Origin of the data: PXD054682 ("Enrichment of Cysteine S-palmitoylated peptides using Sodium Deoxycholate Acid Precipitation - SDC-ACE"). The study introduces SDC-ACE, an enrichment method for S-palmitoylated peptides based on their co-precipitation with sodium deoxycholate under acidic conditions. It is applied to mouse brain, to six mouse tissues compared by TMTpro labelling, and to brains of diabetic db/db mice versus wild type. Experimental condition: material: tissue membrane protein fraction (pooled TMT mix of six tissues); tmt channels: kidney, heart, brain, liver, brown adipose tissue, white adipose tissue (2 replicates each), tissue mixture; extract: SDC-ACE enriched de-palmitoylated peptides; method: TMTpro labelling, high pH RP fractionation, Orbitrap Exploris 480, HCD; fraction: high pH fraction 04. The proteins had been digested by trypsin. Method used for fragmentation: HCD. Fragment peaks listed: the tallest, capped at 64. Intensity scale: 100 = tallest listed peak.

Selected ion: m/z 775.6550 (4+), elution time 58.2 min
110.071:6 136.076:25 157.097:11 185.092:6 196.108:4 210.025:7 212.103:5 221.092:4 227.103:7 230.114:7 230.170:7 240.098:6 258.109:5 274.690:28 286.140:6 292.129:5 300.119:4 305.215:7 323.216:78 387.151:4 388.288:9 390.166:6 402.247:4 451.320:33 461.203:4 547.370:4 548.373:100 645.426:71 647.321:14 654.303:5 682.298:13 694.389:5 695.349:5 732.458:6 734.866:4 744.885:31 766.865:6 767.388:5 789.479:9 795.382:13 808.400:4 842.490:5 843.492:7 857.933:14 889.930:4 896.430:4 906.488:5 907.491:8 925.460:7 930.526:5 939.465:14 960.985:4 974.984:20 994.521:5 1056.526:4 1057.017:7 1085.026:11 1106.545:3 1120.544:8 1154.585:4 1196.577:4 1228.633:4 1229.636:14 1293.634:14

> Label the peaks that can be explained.
451.320 = y1 +K(+304.21), 548.373 = y2 +P, 274.690 = y2 2+, 645.426 = y3 +P, 323.216 = y3 2+, 732.458 = y4 +S, 789.479 = y5 +G, 157.097 = b2 +VG, 286.140 = b3 +E, 682.298 = b6 +VC(+57.02)H, 795.382 = b7 +I, 896.430 = b8 +T, 744.885 = b10 2+ +C(+57.02)K(+304.21), 857.933 = b12 2+ +PE, 939.465 = b13 2+ +Y, 974.984 = b14 2+ +A, 1085.026 = b16 2+ +YG, 1120.544 = b17 2+ +A, 843.492 = y6-NH3, 654.303 = a6, 767.388 = a7, 185.092 = internal SP, 221.092 = internal YG, 227.103 = internal PE, 292.129 = internal AYG, 390.166 = internal PEY, 461.203 = internal PEYA, 694.389 = internal TC(+57.02)K(+304.21), 110.071 = imm. H, 136.076 = imm. Y, 305.215 = intact tag

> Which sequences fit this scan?
  VGEVC(+57.02)HITC(+57.02)K(+304.21)PEYAYGAAGSPPK(+304.21) (confidence 99%)

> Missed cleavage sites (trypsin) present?
Count: 0.